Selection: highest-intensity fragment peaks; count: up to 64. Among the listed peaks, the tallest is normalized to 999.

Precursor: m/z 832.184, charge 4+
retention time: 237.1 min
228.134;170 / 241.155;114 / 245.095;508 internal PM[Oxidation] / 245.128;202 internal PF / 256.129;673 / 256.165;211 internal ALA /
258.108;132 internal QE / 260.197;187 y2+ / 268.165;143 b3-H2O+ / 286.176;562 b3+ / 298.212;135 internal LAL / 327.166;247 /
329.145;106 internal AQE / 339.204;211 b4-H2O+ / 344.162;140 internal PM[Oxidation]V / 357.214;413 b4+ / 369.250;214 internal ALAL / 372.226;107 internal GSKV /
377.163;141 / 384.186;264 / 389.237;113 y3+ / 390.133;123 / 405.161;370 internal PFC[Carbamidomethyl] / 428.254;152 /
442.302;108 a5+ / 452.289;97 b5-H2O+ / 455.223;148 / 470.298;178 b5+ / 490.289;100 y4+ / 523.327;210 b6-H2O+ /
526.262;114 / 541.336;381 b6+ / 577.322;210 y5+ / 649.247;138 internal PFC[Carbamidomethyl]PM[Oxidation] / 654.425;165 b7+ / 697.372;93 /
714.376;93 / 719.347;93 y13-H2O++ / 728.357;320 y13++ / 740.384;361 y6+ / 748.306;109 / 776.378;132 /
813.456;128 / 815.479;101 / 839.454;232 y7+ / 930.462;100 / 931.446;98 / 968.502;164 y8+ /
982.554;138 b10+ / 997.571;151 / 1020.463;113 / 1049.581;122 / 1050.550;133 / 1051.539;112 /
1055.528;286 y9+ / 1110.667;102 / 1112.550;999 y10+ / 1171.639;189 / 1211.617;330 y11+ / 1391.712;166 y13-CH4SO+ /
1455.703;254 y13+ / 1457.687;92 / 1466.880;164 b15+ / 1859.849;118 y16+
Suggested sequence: TALALAIAQELGSKVPFC[Carbamidomethyl]PM[Oxidation]VGSEVYSTEIK
Conf.: 99%
Other possibilities: none found
Elemental formula: C148H241N35O47S2
Calculated monoisotopic mass: 3324.6986 Da
Intensity explained: 69%
Bond coverage: 18 of 30
Protein: RuvB-like 1 (RUVBL1, Q9Y265)
Position in protein: 77-107
Protein's organism: Homo sapiens
Neutral mass: 3324.707 Da

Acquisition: The sample is from Homo sapiens. Sample details: material: cell line; strain: OVCAR5. Protease for the digest: trypsin. Fragmentation | HCD.